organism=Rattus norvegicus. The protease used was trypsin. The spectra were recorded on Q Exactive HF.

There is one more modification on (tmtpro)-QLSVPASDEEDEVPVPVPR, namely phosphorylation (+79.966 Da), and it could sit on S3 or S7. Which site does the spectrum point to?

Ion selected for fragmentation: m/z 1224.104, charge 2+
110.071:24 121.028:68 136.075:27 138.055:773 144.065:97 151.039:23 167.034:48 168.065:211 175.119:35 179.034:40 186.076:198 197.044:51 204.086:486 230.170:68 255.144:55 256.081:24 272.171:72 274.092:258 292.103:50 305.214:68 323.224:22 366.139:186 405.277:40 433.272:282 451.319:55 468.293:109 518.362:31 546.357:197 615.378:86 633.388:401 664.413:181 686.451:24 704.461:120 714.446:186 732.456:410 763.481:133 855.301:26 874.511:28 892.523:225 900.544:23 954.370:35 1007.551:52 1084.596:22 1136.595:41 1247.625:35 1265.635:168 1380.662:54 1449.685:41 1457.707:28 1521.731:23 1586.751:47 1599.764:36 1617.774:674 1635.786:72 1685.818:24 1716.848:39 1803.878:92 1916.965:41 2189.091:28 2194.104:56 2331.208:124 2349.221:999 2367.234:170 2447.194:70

Modification at S7 explains b3 at 633.388, b4 at 732.456 and b6 at 900.544; modification at S3 does not. The modified residue is S7: (tmtpro)-QLSVPAS(ph)DEEDEVPVPVPR.

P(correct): 99%
Interpreted peaks: 175.119 y1, 255.144 y2-NH3, 272.171 y2, 305.214 tag ion, 405.277 a1, 433.272 b1, 468.293 y4, 518.362 a2, 546.357 b2, 615.378 b3-H2O, 633.388 b3, 664.413 y6, 704.461 a4, 714.446 b4-H2O, 732.456 b4, 763.481 y7, 874.511 y8-H2O, 892.523 y8, 900.544 b6, 1007.551 y9, 1084.596 b8-H3PO4, 1136.595 y10, 1247.625 y11-H2O, 1265.635 y11, 1380.662 y12, 1449.685 y13-H3PO4, 1457.707 b11-H3PO4, 1586.751 b12-H3PO4, 1617.774 y15-H3PO4, 1685.818 b13-H3PO4, 1716.848 y16-H3PO4, 1803.878 y17-H3PO4, 1916.965 y18-H3PO4, 2447.194 parent